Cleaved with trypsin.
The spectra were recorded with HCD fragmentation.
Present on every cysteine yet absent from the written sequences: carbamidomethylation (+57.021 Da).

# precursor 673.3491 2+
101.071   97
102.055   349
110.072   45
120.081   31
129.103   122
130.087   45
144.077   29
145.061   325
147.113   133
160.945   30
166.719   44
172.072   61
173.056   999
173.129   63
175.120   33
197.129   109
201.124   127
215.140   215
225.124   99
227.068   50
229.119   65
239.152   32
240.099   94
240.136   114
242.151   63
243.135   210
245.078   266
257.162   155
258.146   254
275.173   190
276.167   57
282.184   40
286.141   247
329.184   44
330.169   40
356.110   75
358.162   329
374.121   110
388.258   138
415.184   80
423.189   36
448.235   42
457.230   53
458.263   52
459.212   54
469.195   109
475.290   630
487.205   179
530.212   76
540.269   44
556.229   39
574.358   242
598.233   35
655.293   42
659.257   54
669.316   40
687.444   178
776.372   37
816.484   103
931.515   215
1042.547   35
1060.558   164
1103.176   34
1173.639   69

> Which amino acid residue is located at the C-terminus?
Residue: lysine (K).

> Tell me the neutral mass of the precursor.
1344.684 Da, the result of (m/z minus 1.00728) times 2.

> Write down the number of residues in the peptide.
11 amino acid residues.

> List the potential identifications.
(carb)-Q(deam)LEDELVSLQK (confident, 99%)

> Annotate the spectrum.
  147.11 y1+ +K
  275.17 y2+ +Q
  388.26 y3+ +L
  475.29 y4+ +S
  574.36 y5+ +V
  687.44 y6+ +L
  816.48 y7+ +E
  931.52 y8+ +D
  1060.56 y9+ +E
  1173.64 y10+ +L
  173.06 b1+ +(carb)-Q(deam)
  286.14 b2+ +L
  415.18 b3+ +E
  530.21 b4+ +D
  659.26 b5+ +E
  129.10 y1-H2O+
  130.09 y1-NH3+
  257.16 y2-H2O+
  458.26 y4-NH3+
  1042.55 y9-H2O+
  145.06 a1+
  258.15 a2+
  173.13 int. SL-CO
  201.12 int. SL
  215.14 int. LE-CO
  225.12 int. LE-H2O
  227.07 int. ED-H2O
  242.15 int. LQ
  243.14 int. LE
  245.08 int. ED
  329.18 int. SLQ
  356.11 int. EDE-H2O
  358.16 int. LED
  374.12 int. EDE
  457.23 int. DELV
  487.21 int. LEDE
  101.07 imm(Q)
  102.06 imm(E)

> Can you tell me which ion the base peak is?
m/z 173.056 is assigned as b1+, that is, the first residue (Q), charge 1+.

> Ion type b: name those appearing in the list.
b1, b2, b3, b4 and b5.

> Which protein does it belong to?
Tropomyosin alpha-1 chain (TPM1, P09493), residues 38 to 48.